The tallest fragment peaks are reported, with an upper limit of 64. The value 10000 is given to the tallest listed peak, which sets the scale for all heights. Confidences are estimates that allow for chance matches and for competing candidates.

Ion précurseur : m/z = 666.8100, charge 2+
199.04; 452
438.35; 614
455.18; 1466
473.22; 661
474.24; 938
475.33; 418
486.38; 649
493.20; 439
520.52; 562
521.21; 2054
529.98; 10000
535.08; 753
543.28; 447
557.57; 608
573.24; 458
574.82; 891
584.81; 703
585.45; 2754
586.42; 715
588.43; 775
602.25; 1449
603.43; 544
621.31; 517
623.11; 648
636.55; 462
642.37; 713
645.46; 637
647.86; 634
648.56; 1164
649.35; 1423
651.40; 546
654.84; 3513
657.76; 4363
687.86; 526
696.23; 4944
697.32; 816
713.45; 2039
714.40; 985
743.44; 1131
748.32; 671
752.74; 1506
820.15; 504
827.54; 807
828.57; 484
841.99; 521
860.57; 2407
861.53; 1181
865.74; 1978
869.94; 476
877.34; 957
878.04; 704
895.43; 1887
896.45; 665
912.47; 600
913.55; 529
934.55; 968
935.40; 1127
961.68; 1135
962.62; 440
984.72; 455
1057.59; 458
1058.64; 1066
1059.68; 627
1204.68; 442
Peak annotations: 438.35 y3 +YKK; 585.45 y4 +F; 713.45 y5 +Q; 860.57 y6 +F; 961.68 y7 +T; 1058.64 y8 +P; 529.98 y8(2+); 473.22 b4; 748.32 b6 +FQ; 895.43 b7 +F; 455.18 b4-H2O; 602.25 b5-H2O; 877.34 b7-H2O; 657.76 precursor-H2O(2+); 586.42 y4+i; 603.43 b5-H2O+i; 714.40 y5+i; 861.53 y6+i; 896.45 b7+i; 962.62 y7+i; 1059.68 y8+i
Best candidate: (-nh3)-C(cam)MPTFQFYKK, secure, 99%
Mods: ammonia loss on the N-terminus and carbamidomethylation on C1 | Chemical formula: C63H89N13O15S2 | Calculated monoisotopic mass: 1331.6043 Da | Intensity explained: 48% | Bond coverage: 6 of 9 | From protein: Thioredoxin (Txn, P10639) | Position in protein: 73-82

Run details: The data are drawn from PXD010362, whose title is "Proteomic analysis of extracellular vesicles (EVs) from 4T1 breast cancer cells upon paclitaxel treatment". The sample analysed here came from Mus musculus. Recorded for this sample: strain: 4T1; material: extracellular vesicles; treatment: vehicle (cremophor); time: 72 h; medium: EV-depleted medium with 5% FBS. MS instrument: LTQ Orbitrap Elite. The fragment scans are low resolution (about ±0.5 m/z).